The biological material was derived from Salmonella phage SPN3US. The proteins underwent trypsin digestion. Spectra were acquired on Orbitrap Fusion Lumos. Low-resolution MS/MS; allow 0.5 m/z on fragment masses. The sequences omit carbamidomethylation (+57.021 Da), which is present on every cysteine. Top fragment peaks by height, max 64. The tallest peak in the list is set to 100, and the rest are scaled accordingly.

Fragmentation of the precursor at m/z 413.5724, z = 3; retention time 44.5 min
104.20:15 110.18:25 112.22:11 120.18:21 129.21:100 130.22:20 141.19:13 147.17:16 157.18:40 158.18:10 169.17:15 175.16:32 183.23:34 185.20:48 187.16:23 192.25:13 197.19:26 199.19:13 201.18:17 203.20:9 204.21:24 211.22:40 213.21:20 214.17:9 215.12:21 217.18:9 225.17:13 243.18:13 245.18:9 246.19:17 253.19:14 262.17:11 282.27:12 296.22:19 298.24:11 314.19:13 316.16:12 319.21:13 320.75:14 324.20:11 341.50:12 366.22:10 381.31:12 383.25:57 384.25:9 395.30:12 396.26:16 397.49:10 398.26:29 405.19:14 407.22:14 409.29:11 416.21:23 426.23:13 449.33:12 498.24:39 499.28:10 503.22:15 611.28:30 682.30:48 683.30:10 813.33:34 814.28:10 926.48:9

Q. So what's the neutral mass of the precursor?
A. A neutral mass of 1237.695 Da follows from (m/z − 1.00728) × 3.

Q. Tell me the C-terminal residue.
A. Arginine (R)

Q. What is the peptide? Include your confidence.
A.
- KLALMALDHAR (very high)

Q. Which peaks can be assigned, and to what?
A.
- 383.25: y3
- 682.30: y6
- 157.18: b3++ or y1-H2O
- 498.24: y4
- 813.33: y7
- 175.16: y1
- 611.28: y5
- 110.18: immonium H
- 296.22: b3-NH3
- 246.19: y2
- 407.22: y7++
- 426.23: b4
- 192.25: y3++
- 225.17: b2-NH3
- 409.29: b4-NH3
- 366.22: y3-NH3
- 683.30: y6 iso1
- 814.28: y7 iso1
- 384.25: y3 iso1
- 926.48: y8

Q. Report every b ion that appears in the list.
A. b4.

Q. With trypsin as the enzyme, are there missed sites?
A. 1; cleavage was missed after K1.

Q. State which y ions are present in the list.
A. y1, y2, y3, y4, y5, y6, y7 and y8.

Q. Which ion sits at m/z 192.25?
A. The m/z 192.25 peak is y3++, meaning the last 3 residues (HAR), charge 2+.